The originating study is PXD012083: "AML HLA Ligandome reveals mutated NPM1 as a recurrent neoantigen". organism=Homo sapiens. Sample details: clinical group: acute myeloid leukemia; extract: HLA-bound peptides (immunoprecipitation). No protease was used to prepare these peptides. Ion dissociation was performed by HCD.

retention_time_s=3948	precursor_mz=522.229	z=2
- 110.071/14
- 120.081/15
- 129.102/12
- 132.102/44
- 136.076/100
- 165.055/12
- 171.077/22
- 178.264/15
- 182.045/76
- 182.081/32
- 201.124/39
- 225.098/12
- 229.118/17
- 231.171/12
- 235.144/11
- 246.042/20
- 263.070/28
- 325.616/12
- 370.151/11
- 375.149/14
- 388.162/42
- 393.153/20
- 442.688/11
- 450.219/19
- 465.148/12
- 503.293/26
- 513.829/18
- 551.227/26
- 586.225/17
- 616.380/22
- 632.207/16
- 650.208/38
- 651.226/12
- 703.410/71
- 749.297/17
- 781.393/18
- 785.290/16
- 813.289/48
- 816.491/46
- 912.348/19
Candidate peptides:
1. DM[+15.9949]YSHYVL, 0.99
Modifications: oxidation on M2
Cleavages seen: 4 of 7
From protein: Mid1-interacting protein 1 (MID1IP1, Q9NPA3)
Position in protein: 86-93
Taxon: Homo sapiens
Measured neutral mass: 1042.443 Da
Order not shown by the fragments: D1-M2, Y3-H5
Matched peaks:
132.10 → y1
231.17 → y2
781.39 → y6
263.07 → b2
325.62 → b5²⁺
813.29 → b6
912.35 → b7
586.23 → b5-CH4SO
785.29 → a6
370.15 → internal-YSH-H2O
388.16 → internal-YSH
551.23 → internal-YSHY
110.07 → Imm-H
136.08 → Imm-Y
Probable co-eluting peptide: EVISLINTR, charge 2, m/z 522.81; its peaks: b2 229.12, y4 503.29, y5 616.38, y6 703.41, y7 816.49